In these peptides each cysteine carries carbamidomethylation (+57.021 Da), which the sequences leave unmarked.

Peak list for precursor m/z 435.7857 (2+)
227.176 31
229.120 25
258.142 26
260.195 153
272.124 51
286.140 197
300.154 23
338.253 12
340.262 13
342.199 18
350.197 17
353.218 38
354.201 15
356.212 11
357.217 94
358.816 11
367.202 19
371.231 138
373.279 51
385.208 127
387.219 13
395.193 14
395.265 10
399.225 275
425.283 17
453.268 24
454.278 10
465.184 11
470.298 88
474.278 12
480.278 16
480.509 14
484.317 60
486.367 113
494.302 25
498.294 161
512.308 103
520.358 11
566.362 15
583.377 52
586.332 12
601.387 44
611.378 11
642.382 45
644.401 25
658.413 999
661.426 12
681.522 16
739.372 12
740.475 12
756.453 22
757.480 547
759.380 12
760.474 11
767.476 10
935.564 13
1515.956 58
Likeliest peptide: LVGDLILK (very strong)
Modified residues: none | Monoisotopic mass: 869.5586 Da | Explained intensity: 75% | Cleavages seen: 6 of 7 | From protein: ATP-dependent Clp protease ATP-binding subunit ClpX (clpX, A0A1J7BT48) | Protein's organism: Flavobacterium johnsoniae | Observed mass: 869.557 Da | Residues whose order the peaks leave open: L7-K8
Fragment ions:
internal-LI	227.176
internal-DL	229.120
y2	260.195
internal-VGD	272.124
internal-GDL	286.140
internal-LIL	340.262
b4-H2O	367.202
y3	373.279
b4	385.208
internal-GDLI	399.225
a5	470.298
b5-H2O	480.278
y4	486.367
b5	498.294
y5-H2O	583.377
y5	601.387
b6	611.378
y6	658.413
y7	757.480

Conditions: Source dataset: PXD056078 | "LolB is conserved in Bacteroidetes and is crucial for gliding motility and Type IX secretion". Biological source: Flavobacterium johnsoniae. Digestion enzyme: trypsin. The measurements were made on timsTOF Pro.